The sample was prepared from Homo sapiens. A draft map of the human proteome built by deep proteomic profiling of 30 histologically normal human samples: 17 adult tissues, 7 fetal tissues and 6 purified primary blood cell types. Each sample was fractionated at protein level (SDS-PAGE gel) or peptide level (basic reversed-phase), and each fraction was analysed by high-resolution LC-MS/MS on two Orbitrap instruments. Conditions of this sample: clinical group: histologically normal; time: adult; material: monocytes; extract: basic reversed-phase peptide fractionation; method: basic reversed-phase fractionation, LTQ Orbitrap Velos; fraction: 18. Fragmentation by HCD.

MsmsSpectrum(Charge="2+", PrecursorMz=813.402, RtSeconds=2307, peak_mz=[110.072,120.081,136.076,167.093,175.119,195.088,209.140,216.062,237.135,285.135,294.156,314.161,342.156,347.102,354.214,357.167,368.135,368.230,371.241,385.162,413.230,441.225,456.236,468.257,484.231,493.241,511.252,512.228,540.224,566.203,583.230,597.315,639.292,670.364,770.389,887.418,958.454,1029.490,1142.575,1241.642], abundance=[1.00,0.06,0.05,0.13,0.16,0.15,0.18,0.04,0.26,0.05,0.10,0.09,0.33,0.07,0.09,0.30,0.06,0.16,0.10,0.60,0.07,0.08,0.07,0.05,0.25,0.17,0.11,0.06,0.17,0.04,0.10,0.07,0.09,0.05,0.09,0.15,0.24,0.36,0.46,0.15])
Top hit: [+43.0058]-FGHVLAAGC[+57.0215]GQNPVR
Confidence: 99%
PTMs: carbamylation on the N-terminus and carbamidomethylation on C9
Formula: C69H108N24O20S
Bond coverage: 8 of 14
Source protein: Acetyl-CoA acetyltransferase, cytosolic (ACAT2, Q9BWD1)
Organism: Homo sapiens
Observed mass: 1624.789 Da
Order not shown by the fragments: F1-H3, G8-C9, G10-N12, P13-V14
Peak assignments: 110.072 [H immonium] | 120.081 [F immonium] | 167.093 [int(GH-CO)] | 175.119 [y1] | 195.088 [int(GH)] | 209.140 [int(HV-CO)] | 237.135 [int(HV)] | 294.156 [int(GHV)] | 354.214 [y3-NH3] | 357.167 [a3] | 371.241 [y3] | 385.162 [b3] | 456.236 [a4] | 468.257 [y4-NH3] | 484.231 [b4] | 597.315 [b5] | 670.364 [y6] | 887.418 [y8] | 958.454 [y9] | 1029.490 [y10] | 1142.575 [y11] | 1241.642 [y12]